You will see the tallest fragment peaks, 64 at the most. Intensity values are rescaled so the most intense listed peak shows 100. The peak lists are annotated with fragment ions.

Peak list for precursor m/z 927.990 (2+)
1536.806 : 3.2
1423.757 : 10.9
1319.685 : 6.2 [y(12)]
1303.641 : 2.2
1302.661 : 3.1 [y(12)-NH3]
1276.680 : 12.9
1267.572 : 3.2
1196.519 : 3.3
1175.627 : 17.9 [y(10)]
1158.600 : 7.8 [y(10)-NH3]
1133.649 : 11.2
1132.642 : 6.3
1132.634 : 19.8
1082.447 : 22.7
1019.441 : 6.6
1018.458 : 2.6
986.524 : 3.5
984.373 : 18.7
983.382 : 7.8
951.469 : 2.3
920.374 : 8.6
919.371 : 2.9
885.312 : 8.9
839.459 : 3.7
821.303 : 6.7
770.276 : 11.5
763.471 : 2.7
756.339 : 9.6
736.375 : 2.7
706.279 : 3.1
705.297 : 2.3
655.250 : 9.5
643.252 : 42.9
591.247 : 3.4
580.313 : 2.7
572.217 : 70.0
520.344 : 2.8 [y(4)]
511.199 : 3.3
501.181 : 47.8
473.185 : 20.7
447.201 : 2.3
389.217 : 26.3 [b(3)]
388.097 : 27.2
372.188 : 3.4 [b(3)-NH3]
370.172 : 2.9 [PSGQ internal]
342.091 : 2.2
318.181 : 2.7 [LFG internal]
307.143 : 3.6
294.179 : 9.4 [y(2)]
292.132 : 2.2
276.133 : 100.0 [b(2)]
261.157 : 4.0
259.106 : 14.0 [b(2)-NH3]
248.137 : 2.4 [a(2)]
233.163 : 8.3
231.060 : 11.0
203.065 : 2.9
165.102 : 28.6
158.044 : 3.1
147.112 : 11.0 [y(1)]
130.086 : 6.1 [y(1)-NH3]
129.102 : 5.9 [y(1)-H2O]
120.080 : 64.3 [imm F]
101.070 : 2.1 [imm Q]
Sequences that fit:
- FQLFGSPSGQK(carb)DLLFK, probability 0.30
- something unlisted, probability 0.70
Precursor neutral mass: 1853.965 Da

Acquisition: The analysed material came from Homo sapiens. Affinity-based chemoproteomics was used to find protein targets of the G9a/GLP inhibitor UNC0638 and its inactive control UNC0737. A biotinylated UNC0638 analogue on streptavidin beads enriched binders from MCF7 or PBMC lysates pre-incubated with DMSO, UNC0638 or UNC0737 as competitors. The proteins were cleaved with trypsin. The instrument was Q Exactive. These are deconvoluted peaks, so an ion of higher charge, the precursor included, can appear at its 1+ m/z.